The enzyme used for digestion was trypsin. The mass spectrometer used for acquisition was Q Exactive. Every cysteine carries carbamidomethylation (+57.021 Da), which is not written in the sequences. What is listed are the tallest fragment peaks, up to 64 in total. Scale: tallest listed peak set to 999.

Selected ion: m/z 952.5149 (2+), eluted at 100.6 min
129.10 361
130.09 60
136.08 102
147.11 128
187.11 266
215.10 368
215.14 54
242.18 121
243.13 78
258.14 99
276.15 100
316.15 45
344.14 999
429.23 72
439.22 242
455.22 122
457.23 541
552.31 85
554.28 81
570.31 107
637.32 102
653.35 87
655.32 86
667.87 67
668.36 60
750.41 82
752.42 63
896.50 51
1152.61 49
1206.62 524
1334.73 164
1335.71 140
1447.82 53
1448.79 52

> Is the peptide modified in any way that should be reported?
Negative.

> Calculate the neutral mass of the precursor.
Using (m/z − 1.00728) × 2, the mass is 1903.015 Da.

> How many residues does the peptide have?
16 residues in total.

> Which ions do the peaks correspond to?
129.10: y1-H2O
130.09: y1-NH3
136.08: imm. Y
147.11: y1
187.11: a2
215.10: b2
242.18: LK internal
243.13: EL internal
258.14: y2-H2O
276.15: y2
316.15: a3
344.14: b3
439.22: y3
455.22: PIED internal
457.23: b4
552.31: y4
554.28: PIEDV internal
570.31: b5
653.35: y5
667.87: y11++
668.36: b12-NH3++
752.42: y6
1152.61: b10
1206.62: y10
1334.73: y11
1335.71: b12-NH3
1447.82: y12
1448.79: b13-NH3

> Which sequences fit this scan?
DVELLKPIEDVTIYEK (99%)

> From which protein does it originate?
Titin (Ttn, A0A8I5ZUN3), residues 11721 to 11736 (shared; other genes: 1).